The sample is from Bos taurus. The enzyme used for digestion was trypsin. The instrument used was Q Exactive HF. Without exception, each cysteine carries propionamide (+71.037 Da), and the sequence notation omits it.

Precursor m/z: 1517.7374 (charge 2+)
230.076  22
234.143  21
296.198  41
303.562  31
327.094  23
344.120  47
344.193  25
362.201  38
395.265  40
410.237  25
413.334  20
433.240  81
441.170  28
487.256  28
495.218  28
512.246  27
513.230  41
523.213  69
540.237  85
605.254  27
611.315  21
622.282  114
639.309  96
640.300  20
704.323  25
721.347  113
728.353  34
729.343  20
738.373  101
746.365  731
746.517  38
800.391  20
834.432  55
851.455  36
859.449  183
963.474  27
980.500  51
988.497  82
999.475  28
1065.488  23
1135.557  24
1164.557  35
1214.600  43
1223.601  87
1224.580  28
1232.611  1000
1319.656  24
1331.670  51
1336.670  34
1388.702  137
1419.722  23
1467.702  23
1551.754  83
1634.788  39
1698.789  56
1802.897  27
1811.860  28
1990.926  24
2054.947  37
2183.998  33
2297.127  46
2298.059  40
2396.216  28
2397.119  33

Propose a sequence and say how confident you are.
DNNPVVVLENELM[Oxidation]YGVPFELPSEAQSK (prob. 0.98)

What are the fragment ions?
y2 at 234.143; y3 at 362.201; y4 at 433.240; y7 at 746.365; y8 at 859.449; y9 at 988.497; y10 at 1135.557; y11 at 1232.611; y12 at 1331.670; y13 at 1388.702; y14 at 1551.754; y15 at 1698.789; y16 at 1811.860; y18 at 2054.947; y19 at 2183.998; y20 at 2297.127; b2 at 230.076; b3 at 344.120; b4 at 441.170; b5 at 540.237; b6 at 639.309; b7 at 738.373; b8 at 851.455; b9 at 980.500; b11 at 1223.601; b12 at 1336.670; y3-H2O at 344.193; y7-H2O at 728.353; y7-NH3 at 729.343; y11-H2O at 1214.600; y15-CH4SO at 1634.788; b3-NH3 at 327.094; b5-NH3 at 523.213; b6-NH3 at 622.282; b7-NH3 at 721.347; b8-NH3 at 834.432; b9-NH3 at 963.474; b12-NH3 at 1319.656; a5 at 512.246; a6 at 611.315; internal PVV at 296.198; internal PVVV at 395.265; internal NPVV at 410.237; internal PFEL at 487.256; internal PSEAQ at 513.230

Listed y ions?
y2, y3, y4, y7, y8, y9, y10, y11, y12, y13, y14, y15, y16, y18, y19 and y20.

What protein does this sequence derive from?
Pyruvate dehydrogenase E1 component subunit beta, mitochondrial (PDHB, P11966), residues 193 to 219.

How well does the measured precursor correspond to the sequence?
Against the calculated m/z of 1517.7393, the error is -1.3 ppm.